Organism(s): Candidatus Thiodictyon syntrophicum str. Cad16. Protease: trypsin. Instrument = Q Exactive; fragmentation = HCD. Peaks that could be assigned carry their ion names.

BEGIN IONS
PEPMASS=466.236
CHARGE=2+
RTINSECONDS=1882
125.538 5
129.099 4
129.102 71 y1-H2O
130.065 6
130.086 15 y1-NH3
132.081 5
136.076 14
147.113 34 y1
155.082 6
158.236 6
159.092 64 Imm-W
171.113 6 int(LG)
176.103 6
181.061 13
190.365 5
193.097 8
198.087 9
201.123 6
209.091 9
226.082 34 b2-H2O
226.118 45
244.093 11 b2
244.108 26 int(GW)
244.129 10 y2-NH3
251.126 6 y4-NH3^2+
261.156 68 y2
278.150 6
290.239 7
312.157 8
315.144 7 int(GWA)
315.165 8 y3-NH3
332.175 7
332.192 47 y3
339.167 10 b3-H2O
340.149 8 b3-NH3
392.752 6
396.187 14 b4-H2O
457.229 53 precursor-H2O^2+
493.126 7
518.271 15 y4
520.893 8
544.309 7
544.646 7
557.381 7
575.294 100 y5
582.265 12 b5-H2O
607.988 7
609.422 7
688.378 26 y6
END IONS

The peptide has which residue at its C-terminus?
It is lysine (K).

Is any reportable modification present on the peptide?
Negative.

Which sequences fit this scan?
1. QDLGWANK [firm]

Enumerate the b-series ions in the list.
b2.

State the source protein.
Catalase-peroxidase (katG, A0A2K8U2Z3), residues 295 to 302.

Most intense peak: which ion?
m/z 575.294 is assigned as y5, that is, the last 5 residues (GWANK), charge 1+.

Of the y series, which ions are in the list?
y1, y2, y3, y4, y5 and y6.